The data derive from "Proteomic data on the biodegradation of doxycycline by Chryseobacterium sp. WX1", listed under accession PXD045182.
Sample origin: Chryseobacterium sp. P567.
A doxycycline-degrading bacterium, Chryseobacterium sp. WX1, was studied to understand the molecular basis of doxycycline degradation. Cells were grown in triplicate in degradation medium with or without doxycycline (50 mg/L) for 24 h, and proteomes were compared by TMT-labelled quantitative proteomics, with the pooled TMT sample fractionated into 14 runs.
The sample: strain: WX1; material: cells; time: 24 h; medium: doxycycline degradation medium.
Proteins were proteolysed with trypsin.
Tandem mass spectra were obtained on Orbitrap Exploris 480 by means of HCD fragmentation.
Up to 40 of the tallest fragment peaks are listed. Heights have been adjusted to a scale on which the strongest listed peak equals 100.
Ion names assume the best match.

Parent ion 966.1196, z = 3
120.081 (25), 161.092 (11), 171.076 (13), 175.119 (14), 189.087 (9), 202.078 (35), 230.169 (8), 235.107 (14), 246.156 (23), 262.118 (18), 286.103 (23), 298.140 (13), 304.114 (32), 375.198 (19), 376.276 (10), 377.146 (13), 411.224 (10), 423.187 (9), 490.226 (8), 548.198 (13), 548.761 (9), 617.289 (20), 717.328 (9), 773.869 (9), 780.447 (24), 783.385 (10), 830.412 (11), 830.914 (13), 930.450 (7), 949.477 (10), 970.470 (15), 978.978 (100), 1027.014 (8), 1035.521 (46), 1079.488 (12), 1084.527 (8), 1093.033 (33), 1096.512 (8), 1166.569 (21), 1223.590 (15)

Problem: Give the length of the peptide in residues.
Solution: 25 amino acid residues.

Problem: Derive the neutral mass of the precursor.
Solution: 2895.337 Da, calculated as (m/z − 1.00728) × 3.

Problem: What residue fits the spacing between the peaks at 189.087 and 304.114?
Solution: The gap amounts to 115.027; the matching residue is aspartate (D) at residue mass 115.027.

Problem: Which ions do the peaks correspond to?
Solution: y1 (175.12) | y2 (246.16) | y3 (375.20) | y4 (490.23) | y6 (783.39) | y9 (1096.51) | y9++ (548.76) | y10++ (617.29) | y12++ (717.33) | y13++ (773.87) | y14++ (830.41) | y16++ (930.45) | y17++ (978.98) | y18++ (1035.52) | y19++ (1093.03) | y20++ (1166.57) | y21++ (1223.59) | b2 (189.09) | b3 (304.11) | y9-NH3 (1079.49) | y17-NH3++ (970.47) | y18-NH3++ (1027.01) | y19-NH3++ (1084.53) | b2-H2O (171.08) | b3-H2O (286.10) | b5-NH3 (548.20) | a2 (161.09) | internal FN (262.12) | internal PAE (298.14) | internal DFN (377.15) | internal LPAE (411.22) | imm(F) (120.08) | y14++ isotope (830.91)

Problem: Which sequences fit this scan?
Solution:
1) TSDFNFDLPAELLAEHPSEHRDEAR [near certain]